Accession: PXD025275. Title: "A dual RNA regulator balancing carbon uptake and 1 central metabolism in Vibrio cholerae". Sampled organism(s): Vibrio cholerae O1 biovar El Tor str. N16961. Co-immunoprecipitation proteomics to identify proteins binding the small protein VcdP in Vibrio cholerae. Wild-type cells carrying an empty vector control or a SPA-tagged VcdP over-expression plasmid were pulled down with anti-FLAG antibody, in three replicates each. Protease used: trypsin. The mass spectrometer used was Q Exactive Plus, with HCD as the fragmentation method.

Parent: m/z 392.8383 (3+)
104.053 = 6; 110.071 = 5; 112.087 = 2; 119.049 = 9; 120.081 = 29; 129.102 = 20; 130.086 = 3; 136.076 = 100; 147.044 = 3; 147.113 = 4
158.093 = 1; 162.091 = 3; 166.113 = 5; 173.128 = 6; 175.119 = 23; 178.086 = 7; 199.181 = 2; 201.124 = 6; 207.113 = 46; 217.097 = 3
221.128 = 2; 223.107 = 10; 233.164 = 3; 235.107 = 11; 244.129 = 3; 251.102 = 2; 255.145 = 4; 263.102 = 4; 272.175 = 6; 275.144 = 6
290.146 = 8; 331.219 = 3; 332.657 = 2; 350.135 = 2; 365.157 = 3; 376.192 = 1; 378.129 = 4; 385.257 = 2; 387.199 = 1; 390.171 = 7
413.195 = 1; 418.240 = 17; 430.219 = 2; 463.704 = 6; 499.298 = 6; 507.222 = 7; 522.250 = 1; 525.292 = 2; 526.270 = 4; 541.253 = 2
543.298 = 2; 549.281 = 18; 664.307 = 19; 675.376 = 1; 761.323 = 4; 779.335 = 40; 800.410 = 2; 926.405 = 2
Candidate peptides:
#1 YSFDDMKDR [very high, 99%]
Elemental formula: C50H73N13O18S; Precursor error: +1.1 ppm; Share of listed intensity explained: 76%; Backbone bonds with an ion: 8 of 8; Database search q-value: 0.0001; Protein match: Membrane protein insertase YidC (yidC, Q9KVY4); Position in protein: 231-239; Organism: Vibrio cholerae; Precursor neutral mass: 1175.493 Da; Order not fixed by the main ion series: none
Marked peaks: imm(Y) (136.076), internal SF-CO (207.113), y6 (779.335), imm(F) (120.081), y1 (175.119), y5 (664.307), y4 (549.281), y3 (418.240), internal SF (235.107), a2 (223.107), y2 (290.146), y8++ (507.222), y6++ (390.171), imm(M) (104.053), y7++ (463.704), y4++ (275.144), internal FD (263.102), internal FDD (378.129), y6-H2O (761.323), internal KD (244.129), internal SF-H2O (217.097), internal SFD (350.135), b2 (251.102), imm(R-NH3) (112.087), y7 (926.405), y5++ (332.657), y1-NH3 (158.093)